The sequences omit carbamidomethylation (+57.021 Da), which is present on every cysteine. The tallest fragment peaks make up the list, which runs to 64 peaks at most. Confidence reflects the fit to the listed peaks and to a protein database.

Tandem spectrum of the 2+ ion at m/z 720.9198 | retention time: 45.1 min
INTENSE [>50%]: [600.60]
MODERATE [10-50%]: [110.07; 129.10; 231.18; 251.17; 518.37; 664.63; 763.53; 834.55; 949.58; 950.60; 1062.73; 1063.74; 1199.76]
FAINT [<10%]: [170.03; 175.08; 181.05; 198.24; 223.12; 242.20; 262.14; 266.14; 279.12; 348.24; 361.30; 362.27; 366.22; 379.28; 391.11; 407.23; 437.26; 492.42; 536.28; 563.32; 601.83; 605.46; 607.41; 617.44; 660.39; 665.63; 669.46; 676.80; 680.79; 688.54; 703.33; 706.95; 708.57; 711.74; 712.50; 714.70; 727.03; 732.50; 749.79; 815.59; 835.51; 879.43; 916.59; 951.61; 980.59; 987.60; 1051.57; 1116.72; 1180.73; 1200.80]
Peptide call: IKHLDAVTFQLR
Reliability: very high
Lower-ranked matches: -
Modifications: none
Molecular formula: C66H109N19O17
Mass error: +0.1 ppm
Backbone bonds with an ion: 7 of 11
Protein match: Uncharacterized protein (TGME49_258090, S8GBZ2)
Measured neutral mass: 1439.825 Da
Order taken from the database: I1-K2, V7-T8, F9-L11
Peak annotations: 175.08 is y1 +R; 563.32 is y4 +FQL; 763.53 is y6 +VT; 834.55 is y7 +A; 949.58 is y8 +D; 1062.73 is y9 +L; 1199.76 is y10 +H; 600.60 is y10 2+; 242.20 is b2 +IK; 379.28 is b3 +H; 492.42 is b4 +L; 607.41 is b5 +D; 361.30 is b3-H2O; 660.39 is b6-H2O; 664.63 is y11 2+ or y5; 110.07 is immonium H; 835.51 is y7 M+1; 950.60 is y8 M+1; 1063.74 is y9 M+1; 1200.80 is y10 M+1

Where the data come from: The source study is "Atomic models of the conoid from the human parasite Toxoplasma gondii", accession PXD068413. Sample species: Toxoplasma gondii. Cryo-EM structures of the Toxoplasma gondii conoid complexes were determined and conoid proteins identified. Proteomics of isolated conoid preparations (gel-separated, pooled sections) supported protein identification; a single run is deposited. Proteins were digested with trypsin. Instrument | Orbitrap Eclipse. Fragments were measured at unit resolution, so match them within 0.5 m/z.